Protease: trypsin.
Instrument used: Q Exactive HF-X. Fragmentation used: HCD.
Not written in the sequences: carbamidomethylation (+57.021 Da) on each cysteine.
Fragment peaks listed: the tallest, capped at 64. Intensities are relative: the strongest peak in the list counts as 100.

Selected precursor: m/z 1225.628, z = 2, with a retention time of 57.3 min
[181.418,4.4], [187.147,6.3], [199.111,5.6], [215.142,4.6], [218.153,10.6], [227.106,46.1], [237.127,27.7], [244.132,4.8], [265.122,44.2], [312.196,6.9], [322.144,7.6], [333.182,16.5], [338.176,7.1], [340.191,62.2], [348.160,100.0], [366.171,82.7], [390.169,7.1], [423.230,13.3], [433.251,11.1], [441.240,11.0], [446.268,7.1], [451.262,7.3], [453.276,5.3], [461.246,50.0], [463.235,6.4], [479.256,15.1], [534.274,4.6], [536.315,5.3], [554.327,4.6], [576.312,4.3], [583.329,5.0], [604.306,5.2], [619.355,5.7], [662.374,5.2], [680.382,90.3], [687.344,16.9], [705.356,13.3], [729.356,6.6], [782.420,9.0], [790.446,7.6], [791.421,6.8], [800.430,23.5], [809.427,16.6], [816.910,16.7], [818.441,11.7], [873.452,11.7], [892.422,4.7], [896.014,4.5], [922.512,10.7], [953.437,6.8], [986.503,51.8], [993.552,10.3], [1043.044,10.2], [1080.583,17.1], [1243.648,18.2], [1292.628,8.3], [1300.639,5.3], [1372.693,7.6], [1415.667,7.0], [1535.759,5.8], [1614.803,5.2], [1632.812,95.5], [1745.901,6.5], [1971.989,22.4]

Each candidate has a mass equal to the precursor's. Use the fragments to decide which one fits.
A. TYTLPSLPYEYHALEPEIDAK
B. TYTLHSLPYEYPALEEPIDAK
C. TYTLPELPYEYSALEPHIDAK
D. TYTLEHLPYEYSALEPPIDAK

Answer: C
Totals of matched b and y ions: 10 for A, 9 for B, 25 for C and 9 for D.

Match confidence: near certain, 99%
Peaks accounted for: 187.147: int. TL-CO; 199.111: int. PE-CO; 215.142: int. TL; 218.153: y2; 227.106: int. PE; 237.127: a2; 265.122: b2; 312.196: int. TLP; 322.144: int. YSA; 333.182: y3; 338.176: a3; 340.191: int. LPE; 348.160: b3-H2O; 366.171: b3; 390.169: int. PYE; 441.240: int. TLPE; 446.268: y4; 451.262: a4; 453.276: int. LPEL; 461.246: b4-H2O; 463.235: int. PHID; 479.256: b4; 534.274: int. PHIDA; 576.312: b5; 583.329: y5; 662.374: y6-H2O; 680.382: y6; 687.344: b6-H2O; 705.356: b6; 729.356: int. PELPYE; 790.446: a7; 791.421: y7-H2O; 800.430: b7-H2O; 809.427: y7; 816.910: y14++; 818.441: b7; 873.452: y15++; 922.512: y8; 986.503: y17++; 993.552: y9; 1043.044: y18++; 1080.583: y10; 1243.648: y11; 1372.693: y12; 1535.759: y13; 1614.803: y14-H2O; 1632.812: y14; 1745.901: y15; 1971.989: y17